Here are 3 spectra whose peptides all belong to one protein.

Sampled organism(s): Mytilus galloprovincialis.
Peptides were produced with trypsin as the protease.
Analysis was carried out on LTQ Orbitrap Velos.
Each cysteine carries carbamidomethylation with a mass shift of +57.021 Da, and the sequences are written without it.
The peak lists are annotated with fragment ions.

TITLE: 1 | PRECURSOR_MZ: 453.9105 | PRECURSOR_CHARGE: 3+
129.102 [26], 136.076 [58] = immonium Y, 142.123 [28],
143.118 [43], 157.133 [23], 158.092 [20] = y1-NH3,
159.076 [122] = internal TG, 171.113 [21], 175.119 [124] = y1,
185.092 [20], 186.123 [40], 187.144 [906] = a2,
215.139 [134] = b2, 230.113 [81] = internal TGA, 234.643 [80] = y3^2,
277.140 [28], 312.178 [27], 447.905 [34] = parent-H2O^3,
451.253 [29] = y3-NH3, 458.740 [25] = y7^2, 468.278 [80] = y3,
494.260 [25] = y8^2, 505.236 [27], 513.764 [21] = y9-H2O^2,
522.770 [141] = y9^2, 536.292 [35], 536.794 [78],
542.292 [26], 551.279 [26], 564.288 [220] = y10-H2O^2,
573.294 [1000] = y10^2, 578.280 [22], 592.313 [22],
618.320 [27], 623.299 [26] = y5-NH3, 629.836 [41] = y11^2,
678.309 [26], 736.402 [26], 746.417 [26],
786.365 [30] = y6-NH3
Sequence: TITGALYGDHRR, high

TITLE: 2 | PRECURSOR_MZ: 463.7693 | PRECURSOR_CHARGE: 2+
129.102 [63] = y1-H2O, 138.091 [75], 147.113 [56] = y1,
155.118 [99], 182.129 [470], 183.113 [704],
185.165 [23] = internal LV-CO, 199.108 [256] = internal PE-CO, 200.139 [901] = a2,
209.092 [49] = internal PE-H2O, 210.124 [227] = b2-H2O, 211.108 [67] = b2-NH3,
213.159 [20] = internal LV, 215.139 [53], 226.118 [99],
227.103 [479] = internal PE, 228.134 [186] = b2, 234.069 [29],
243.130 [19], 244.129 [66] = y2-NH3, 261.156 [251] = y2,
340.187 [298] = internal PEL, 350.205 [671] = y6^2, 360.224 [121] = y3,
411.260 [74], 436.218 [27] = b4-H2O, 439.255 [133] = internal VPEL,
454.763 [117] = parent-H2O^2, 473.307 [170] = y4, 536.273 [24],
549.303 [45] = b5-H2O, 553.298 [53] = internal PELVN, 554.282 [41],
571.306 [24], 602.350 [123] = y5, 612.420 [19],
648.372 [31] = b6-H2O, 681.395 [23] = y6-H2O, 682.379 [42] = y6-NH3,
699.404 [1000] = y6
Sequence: QVPELVNK, high

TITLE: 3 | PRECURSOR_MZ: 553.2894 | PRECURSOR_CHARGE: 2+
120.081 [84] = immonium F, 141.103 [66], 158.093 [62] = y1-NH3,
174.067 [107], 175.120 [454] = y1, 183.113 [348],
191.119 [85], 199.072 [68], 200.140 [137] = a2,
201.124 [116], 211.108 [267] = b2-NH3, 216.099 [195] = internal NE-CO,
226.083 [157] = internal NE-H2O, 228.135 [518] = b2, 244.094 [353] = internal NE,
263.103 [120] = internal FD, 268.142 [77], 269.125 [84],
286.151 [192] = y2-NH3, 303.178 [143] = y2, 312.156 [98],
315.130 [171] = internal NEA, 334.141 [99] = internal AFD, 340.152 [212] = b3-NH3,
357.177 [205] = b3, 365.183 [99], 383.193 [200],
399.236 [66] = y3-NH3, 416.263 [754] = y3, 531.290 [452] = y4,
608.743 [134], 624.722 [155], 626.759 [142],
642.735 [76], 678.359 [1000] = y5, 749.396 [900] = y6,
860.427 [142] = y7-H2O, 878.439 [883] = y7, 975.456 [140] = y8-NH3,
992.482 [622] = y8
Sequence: INEAFDLQR, high

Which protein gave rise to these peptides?
S-(Hydroxymethyl)glutathione dehydrogenase / alcohol dehydrogenase (MGAL_10B048881, A0A8B6HNM7).

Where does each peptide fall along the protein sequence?
TITGALYGDHRR (316-327), QVPELVNK (330-337), INEAFDLQR (358-366).

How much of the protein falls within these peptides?
Coverage: 29 of 377 residues, 8%.